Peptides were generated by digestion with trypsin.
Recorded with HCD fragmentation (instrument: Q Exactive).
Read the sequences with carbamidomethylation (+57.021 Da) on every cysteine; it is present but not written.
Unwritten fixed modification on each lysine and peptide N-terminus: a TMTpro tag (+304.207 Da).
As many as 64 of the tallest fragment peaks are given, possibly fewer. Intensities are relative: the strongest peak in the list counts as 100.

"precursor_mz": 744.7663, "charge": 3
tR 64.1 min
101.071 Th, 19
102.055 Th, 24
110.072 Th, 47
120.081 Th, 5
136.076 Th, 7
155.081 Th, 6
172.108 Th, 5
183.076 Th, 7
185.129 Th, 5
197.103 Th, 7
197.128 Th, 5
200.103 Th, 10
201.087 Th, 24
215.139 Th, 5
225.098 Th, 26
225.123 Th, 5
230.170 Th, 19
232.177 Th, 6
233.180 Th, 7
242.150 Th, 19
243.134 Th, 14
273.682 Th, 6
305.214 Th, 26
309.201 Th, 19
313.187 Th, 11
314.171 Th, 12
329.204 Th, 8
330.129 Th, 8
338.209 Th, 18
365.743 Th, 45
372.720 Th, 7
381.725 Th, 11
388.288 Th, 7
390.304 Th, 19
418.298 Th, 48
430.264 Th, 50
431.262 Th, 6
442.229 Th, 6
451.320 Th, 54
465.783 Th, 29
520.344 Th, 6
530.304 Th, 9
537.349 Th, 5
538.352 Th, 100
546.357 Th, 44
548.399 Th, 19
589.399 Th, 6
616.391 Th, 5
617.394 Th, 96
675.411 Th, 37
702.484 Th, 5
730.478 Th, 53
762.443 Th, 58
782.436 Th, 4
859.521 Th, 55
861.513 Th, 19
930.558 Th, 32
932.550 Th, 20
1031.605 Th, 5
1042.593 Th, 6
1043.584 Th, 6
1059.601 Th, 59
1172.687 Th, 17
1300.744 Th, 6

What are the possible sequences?
IQALEAELQAVSHSK
Certainty: 99%
Other possibilities: none

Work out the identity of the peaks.
538.35 y(2) | 617.39 b(3) | 1059.60 b(7) | 762.44 y(4) | 859.52 b(5) | 451.32 y(1) | 730.48 b(4) | 418.30 b(1) | 110.07 immonium H | 546.36 b(2) | 675.41 y(3) | 930.56 b(6) | 225.10 internal SH | 305.21 intact tag | 102.06 immonium E | 201.09 internal EA | 932.55 y(6) | 861.51 y(5) | 390.30 a(1) | 101.07 immonium Q | 242.15 internal LQ | 338.21 y(3)^2 | 1172.69 b(8) | 243.13 internal LE | 314.17 internal ALE | 313.19 internal QAL | 381.73 y(4)^2 | 200.10 internal QA | 329.20 y(3)-18^2 | 330.13 internal EAE | 372.72 y(4)-18^2 | 197.10 internal SH-28 | 183.08 internal EA-18 | 1043.58 y(7)-17 | 520.34 y(2)-18 | 442.23 internal QALE | 1300.74 b(9) | 431.26 y(5)^2 | 589.40 a(3) | 702.48 a(4) | 215.14 internal LE-28 | 225.12 internal LE-18 | 1031.61 a(7) | 185.13 internal AL | 172.11 internal QA-28

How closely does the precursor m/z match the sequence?
Against the calculated m/z of 744.7663, the error is 0.0 ppm.

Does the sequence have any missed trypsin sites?
Zero missed sites.